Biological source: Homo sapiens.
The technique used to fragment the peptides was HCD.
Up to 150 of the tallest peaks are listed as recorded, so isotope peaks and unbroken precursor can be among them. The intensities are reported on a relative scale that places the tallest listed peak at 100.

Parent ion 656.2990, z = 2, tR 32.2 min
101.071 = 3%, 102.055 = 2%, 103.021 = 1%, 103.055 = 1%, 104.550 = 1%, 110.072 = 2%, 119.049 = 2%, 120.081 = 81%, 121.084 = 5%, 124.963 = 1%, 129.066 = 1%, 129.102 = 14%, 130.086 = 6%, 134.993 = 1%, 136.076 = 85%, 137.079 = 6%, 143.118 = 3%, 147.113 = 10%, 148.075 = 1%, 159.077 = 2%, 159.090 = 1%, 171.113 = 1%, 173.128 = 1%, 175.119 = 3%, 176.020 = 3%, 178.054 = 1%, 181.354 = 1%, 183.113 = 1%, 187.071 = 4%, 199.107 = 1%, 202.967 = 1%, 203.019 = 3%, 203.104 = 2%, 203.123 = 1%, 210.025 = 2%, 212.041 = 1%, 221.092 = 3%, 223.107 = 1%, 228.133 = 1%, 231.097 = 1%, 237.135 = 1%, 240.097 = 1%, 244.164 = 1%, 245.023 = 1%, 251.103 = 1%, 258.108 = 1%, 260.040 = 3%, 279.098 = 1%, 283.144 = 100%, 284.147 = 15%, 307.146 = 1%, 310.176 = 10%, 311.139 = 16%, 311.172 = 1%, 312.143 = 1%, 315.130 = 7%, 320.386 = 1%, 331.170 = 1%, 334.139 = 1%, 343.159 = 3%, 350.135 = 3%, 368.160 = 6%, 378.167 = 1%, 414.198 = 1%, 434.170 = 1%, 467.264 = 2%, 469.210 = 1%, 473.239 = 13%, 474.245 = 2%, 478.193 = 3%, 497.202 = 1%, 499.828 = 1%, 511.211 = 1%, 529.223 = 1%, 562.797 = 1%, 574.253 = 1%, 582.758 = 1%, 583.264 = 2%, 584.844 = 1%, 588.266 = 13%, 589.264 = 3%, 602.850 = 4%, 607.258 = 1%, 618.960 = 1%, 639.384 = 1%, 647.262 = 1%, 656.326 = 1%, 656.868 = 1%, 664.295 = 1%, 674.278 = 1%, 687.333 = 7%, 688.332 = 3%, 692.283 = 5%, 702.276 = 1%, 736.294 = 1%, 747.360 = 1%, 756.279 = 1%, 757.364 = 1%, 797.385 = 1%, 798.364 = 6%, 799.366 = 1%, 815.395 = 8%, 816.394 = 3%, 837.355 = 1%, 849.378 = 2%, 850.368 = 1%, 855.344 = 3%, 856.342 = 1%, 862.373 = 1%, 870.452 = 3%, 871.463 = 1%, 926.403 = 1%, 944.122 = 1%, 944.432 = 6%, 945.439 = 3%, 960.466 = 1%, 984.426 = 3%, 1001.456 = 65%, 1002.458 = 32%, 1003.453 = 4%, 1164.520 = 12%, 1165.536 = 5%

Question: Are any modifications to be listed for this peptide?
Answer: None to report.

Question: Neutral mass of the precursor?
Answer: Result 1310.583 Da; calc: (m/z − 1.00728) × 2.

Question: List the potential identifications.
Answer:
* FYGEQVDYYK - firm

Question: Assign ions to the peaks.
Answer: 101.071 [imm Q]; 102.055 [imm E]; 120.081 [imm F]; 121.084 [imm F iso1]; 129.102 [y1-18]; 130.086 [y1-17]; 136.076 [imm Y]; 137.079 [imm Y iso1]; 147.113 [y1]; 159.077 [internal GE-28]; 187.071 [internal GE]; 221.092 [internal YG]; 228.133 [internal QV]; 240.097 [internal EQ-18]; 251.103 [internal DY-28]; 258.108 [internal EQ]; 279.098 [internal DY]; 283.144 [a2]; 284.147 [a2 iso1]; 310.176 [y2]; 311.139 [b2]; 312.143 [b2 iso1]; 315.130 [internal GEQ]; 343.159 [internal QVD]; 350.135 [internal YGE]; 368.160 [b3]; 378.167 [internal VDY]; 414.198 [internal GEQV]; 469.210 [a4]; 473.239 [y3]; 474.245 [y3 iso1]; 478.193 [internal YGEQ]; 497.202 [b4]; 574.253 [y9-17^2]; 582.758 [y9^2]; 588.266 [y4]; 589.264 [y4 iso1]; 687.333 [y5]; 688.332 [y5 iso1]; 797.385 [y6-18]; 798.364 [y6-17]; 799.366 [y6-17 iso1]; 815.395 [y6]; 816.394 [y6 iso1]; 944.432 [y7]; 945.439 [y7 iso1]; 1001.456 [y8]; 1002.458 [y8 iso1]; 1003.453 [y8 iso2]; 1164.520 [y9]

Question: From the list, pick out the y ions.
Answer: y1, y2, y3, y4, y5, y6, y7, y8 and y9.

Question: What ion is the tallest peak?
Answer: m/z 283.144 is labelled a2, which refers to the first 2 residues (FY), charge 1+, minus CO.